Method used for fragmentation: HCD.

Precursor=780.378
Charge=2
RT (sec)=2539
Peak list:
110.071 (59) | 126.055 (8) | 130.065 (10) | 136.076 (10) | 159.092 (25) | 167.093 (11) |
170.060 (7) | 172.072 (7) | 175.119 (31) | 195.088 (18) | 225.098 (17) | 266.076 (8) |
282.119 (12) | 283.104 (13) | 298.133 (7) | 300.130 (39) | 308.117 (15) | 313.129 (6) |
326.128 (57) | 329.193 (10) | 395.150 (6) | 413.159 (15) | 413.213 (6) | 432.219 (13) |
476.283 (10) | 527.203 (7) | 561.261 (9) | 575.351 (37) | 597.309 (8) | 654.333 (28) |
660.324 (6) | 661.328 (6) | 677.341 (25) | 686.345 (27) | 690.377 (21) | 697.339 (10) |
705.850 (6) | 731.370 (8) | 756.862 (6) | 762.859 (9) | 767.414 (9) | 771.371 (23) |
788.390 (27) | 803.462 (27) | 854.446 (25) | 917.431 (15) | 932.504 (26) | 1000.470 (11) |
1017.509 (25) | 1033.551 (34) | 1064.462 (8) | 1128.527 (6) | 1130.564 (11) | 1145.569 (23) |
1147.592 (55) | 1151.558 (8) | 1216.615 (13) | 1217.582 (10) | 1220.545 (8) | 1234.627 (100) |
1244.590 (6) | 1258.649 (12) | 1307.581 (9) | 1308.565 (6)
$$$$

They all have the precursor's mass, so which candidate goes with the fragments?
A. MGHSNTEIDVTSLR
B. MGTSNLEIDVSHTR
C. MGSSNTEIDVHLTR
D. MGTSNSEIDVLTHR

Pick A, MGHSNTEIDVTSLR.

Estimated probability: 99%
Ions assigned: {"110.071": "H immonium", "167.093": "internal-GH-28", "175.119": "y1", "195.088": "internal-GH", "225.098": "internal-HS", "282.119": "internal-GHS", "298.133": "a3", "308.117": "b3-18", "326.128": "b3", "395.150": "b4-18", "413.159": "b4", "476.283": "y4", "527.203": "b5", "575.351": "y5", "677.341": "y12-18^2", "686.345": "y12^2", "690.377": "y6", "705.850": "y13-18^2", "771.371": "precursor-18^2", "803.462": "y7", "932.504": "y8", "1033.551": "y9", "1130.564": "y10-17", "1147.592": "y10", "1216.615": "y11-18", "1234.627": "y11"}